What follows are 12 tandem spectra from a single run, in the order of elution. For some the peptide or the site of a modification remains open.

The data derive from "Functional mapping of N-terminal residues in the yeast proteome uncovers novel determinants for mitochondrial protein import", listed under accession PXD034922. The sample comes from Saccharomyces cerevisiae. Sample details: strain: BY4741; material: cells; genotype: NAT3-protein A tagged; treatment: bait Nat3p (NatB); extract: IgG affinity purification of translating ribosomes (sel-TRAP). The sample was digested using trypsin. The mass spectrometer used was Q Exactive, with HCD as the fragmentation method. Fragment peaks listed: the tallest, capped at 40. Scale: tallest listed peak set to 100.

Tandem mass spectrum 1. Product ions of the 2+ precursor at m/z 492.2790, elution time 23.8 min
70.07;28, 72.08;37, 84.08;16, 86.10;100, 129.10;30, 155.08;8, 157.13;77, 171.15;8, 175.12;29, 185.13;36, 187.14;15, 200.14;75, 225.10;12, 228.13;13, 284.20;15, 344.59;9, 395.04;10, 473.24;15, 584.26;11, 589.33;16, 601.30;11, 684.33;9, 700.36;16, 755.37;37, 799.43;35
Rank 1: AIVVQGPDGK
Conf.: probable
Mods: none
Mass error: -1.3 ppm
Intensity explained: 78%
Matched peaks: P immonium = 70.07; V immonium = 72.08; K-NH3 immonium = 84.08; L/I immonium = 86.10; y1-H2O = 129.10; int GP = 155.08; a2 = 157.13; b2 = 185.13; int VQ-CO = 200.14; int VQ = 228.13; b3 = 284.20; y5 = 473.24; y6-NH3 = 584.26; y6 = 601.30; y7 = 700.36; y8 = 799.43

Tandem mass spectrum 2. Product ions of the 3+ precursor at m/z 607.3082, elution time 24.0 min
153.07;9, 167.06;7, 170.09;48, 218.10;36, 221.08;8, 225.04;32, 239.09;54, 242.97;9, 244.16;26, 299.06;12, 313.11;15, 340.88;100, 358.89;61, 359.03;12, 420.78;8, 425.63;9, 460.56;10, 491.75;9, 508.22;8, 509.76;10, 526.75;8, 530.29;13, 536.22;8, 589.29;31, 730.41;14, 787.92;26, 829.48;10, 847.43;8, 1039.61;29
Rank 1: NMSSSHHPLVSLATNPK
Conf.: probable
Mods: none
Mass error: -1.0 ppm
Intensity explained: 25%
Matched peaks: a2 = 218.10; y2 = 244.16; y5 = 530.29; y7 = 730.41; y15^2 = 787.92; y8 = 829.48; y10 = 1039.61

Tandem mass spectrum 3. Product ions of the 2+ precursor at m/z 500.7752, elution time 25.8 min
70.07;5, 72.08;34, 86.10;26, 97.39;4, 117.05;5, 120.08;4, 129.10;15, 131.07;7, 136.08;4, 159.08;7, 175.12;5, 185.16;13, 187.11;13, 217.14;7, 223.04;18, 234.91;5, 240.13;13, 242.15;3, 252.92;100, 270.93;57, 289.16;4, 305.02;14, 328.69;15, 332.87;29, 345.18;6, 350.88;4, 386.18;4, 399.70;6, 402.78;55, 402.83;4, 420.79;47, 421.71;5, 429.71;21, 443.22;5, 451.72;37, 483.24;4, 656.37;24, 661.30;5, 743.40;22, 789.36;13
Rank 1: ASVSPSSLPR
Conf.: probable
Mods: none
Mass error: +0.9 ppm
Intensity explained: 23%
Matched peaks: P immonium = 70.07; V immonium = 72.08; L/I immonium = 86.10; b2 = 159.08; y1 = 175.12; b3-H2O = 240.13; y6^2 = 328.69; b4 = 345.18; y6 = 656.37; y7 = 743.40

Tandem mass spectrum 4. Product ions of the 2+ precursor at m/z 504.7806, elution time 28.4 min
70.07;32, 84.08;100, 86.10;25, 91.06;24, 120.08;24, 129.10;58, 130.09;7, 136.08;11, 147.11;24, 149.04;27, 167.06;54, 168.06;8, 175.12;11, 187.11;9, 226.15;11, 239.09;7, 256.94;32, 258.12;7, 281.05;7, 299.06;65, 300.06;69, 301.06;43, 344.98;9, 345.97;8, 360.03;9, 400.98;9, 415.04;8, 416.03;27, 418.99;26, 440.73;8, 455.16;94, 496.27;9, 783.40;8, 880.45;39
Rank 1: KPTLGSMFK
Conf.: probable
Mods: none
Mass error: -0.7 ppm
Intensity explained: 38%
Matched peaks: P immonium = 70.07; K-NH3 immonium = 84.08; L/I immonium = 86.10; F immonium = 120.08; y1-H2O = 129.10; y1-NH3 = 130.09; y1 = 147.11; b2 = 226.15; y8^2 = 440.73; precursor-NH3^2 = 496.27; y7 = 783.40; y8 = 880.45

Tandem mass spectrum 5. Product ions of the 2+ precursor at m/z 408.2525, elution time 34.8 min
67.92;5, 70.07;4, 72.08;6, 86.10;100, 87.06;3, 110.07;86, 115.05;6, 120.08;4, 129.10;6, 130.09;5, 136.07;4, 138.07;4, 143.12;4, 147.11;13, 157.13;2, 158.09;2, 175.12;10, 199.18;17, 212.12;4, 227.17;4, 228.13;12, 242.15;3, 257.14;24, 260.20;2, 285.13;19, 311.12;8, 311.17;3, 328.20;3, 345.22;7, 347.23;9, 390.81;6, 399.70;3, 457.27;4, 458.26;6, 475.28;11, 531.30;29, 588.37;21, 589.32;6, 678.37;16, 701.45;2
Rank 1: GGLLQSIK
Conf.: uncertain
Lower-ranked matches: GGILQSIK - uncertain
The I/L forms fit the peaks equally well.
Matched peaks for the first candidate: L/I immonium = 86.10; a2 = 87.06; b2 = 115.05; y1-H2O = 129.10; y1-NH3 = 130.09; y1 = 147.11; int LL-CO = 199.18; int LL = 227.17; b3 = 228.13; int LQ = 242.15; y2 = 260.20; y3 = 347.23; y4-H2O = 457.27; y4-NH3 = 458.26; y4 = 475.28; y5 = 588.37; y6 = 701.45

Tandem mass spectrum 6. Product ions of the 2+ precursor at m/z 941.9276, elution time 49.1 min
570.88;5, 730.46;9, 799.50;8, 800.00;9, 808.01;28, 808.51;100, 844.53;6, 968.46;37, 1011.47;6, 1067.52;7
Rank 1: IEDEEEAVGMSQLNYR
Conf.: uncertain
Matched peaks: y8 = 968.46; y9 = 1067.52

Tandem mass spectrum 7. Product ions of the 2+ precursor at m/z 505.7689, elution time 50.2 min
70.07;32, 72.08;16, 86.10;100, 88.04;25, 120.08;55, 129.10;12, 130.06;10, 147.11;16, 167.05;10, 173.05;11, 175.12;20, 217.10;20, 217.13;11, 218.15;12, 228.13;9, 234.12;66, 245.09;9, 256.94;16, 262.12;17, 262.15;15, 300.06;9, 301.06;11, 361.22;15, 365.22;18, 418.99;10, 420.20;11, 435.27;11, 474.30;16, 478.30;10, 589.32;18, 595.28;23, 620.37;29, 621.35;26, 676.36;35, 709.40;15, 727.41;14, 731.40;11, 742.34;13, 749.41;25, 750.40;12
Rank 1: NFEAALFAK
Conf.: secure
Mods: none
Mass error: -0.0 ppm
Intensity explained: 47%
Matched peaks: L/I immonium = 86.10; F immonium = 120.08; y1-H2O = 129.10; y1 = 147.11; y2 = 218.15; a2 = 234.12; b2-NH3 = 245.09; b2 = 262.12; y3 = 365.22; y4 = 478.30; y6 = 620.37; y7-H2O = 731.40; y7 = 749.41
Probable co-eluting peptide: VRPSLSSLSDLVSR (3+), giving y1 = 175.12; y2 = 262.15; y3 = 361.22; y4 = 474.30; y5 = 589.32; y6 = 676.36; b7 = 727.41

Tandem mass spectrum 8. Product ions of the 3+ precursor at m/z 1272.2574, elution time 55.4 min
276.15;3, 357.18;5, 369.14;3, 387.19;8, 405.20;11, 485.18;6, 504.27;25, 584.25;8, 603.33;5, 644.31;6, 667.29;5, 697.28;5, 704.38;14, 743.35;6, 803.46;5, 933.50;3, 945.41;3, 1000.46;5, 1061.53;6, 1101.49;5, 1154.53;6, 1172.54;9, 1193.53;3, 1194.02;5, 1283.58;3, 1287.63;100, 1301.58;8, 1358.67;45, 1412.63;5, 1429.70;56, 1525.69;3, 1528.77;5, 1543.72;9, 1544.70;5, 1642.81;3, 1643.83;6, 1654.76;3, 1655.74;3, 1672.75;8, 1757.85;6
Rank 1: EQVKEEEQTAEELEQEQDNVAAPEEEVTVVEEK
Conf.: secure
Mods: none
Mass error: +1.7 ppm
Intensity explained: 92%
Matched peaks: y2 = 276.15; b3 = 357.18; y3-H2O = 387.19; y3 = 405.20; int PEEE = 485.18; y4 = 504.27; int PEEEV = 584.25; y5 = 603.33; y11^2 = 644.31; y6 = 704.38; b6 = 743.35; y7 = 803.46; b8 = 1000.46; y9 = 1061.53; b9 = 1101.49; b10-H2O = 1154.53; b10 = 1172.54; b20^2 = 1193.53; b11-H2O = 1283.58; y11 = 1287.63; b11 = 1301.58; y12 = 1358.67; b12-H2O = 1412.63; y13 = 1429.70; b13-H2O = 1525.69; y14 = 1528.77; b13 = 1543.72; y15 = 1642.81; y15 isotope = 1643.83; b14-NH3 = 1655.74; b14 = 1672.75; y16 = 1757.85

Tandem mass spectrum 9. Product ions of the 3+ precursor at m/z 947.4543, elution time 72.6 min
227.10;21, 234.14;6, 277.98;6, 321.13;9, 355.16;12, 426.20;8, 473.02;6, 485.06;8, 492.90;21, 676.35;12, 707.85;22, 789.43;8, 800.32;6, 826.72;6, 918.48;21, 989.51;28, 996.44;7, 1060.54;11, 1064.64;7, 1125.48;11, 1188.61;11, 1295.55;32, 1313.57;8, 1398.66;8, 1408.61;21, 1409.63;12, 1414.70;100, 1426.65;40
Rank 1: FSSEHPDPVETSIPEQAAEIAEELSK
Conf.: probable
Mods: none
Mass error: +0.4 ppm
Intensity explained: 82%
Matched peaks: int PE = 227.10; y2 = 234.14; int PEQ = 355.16; int PEQA = 426.20; y6 = 676.35; y13^2 = 707.85; y7 = 789.43; b7 = 800.32; y8 = 918.48; y9 = 989.51; b9 = 996.44; y10 = 1060.54; b10 = 1125.48; y11 = 1188.61; b12-H2O = 1295.55; b12 = 1313.57; b13-H2O = 1408.61; y13 = 1414.70; b13 = 1426.65

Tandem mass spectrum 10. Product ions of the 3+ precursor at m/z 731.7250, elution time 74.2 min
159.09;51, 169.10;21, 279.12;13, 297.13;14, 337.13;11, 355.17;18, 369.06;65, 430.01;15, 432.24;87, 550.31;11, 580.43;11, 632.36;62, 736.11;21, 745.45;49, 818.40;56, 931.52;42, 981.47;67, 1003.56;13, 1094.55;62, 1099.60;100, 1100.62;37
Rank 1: KFDQVEAYIPAWLSLPSTK
Conf.: probable
Mods: none
Mass error: +0.6 ppm
Intensity explained: 76%
Matched peaks: W immonium = 159.09; int PA = 169.10; int PAW = 355.17; y4 = 432.24; y10^2 = 550.31; y6 = 632.36; y7 = 745.45; b7 = 818.40; y8 = 931.52; b8 = 981.47; b9 = 1094.55; y10 = 1099.60

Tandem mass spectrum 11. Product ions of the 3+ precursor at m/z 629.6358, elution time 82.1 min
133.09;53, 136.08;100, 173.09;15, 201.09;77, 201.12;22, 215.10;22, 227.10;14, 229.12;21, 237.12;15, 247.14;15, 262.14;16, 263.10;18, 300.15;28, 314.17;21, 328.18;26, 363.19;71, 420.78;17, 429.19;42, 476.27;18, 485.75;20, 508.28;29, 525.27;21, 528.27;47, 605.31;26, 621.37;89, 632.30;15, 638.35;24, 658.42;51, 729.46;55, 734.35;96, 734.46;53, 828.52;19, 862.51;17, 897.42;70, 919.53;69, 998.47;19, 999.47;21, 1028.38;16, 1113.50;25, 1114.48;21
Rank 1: VDIAEVFDTYEEITDK
Conf.: secure
Mods: none
Mass error: +1.2 ppm
Intensity explained: 47%
Matched peaks: Y immonium = 136.08; y3-H2O^2 = 173.09; b2 = 215.10; y2 = 262.14; int DIA = 300.15; int IAE = 314.17; b3 = 328.18; y3 = 363.19; int DIAE = 429.19; y4 = 476.27; b5 = 528.27; y5 = 605.31; y6 = 734.35; y7 = 897.42; y8 = 998.47; y8 isotope = 999.47; y9 = 1113.50

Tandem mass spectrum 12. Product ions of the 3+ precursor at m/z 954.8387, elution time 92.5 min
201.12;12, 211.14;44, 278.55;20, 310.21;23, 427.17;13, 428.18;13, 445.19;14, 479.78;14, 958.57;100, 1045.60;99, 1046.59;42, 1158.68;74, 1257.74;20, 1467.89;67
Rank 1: SISSESETSGTESLPIVISPLAEFLIR
Conf.: uncertain
Matched peaks: b2 = 201.12; int LP = 211.14; int PIV = 310.21; y8^2 = 479.78; y8 = 958.57; y9 = 1045.60; y10 = 1158.68; y11 = 1257.74; y13 = 1467.89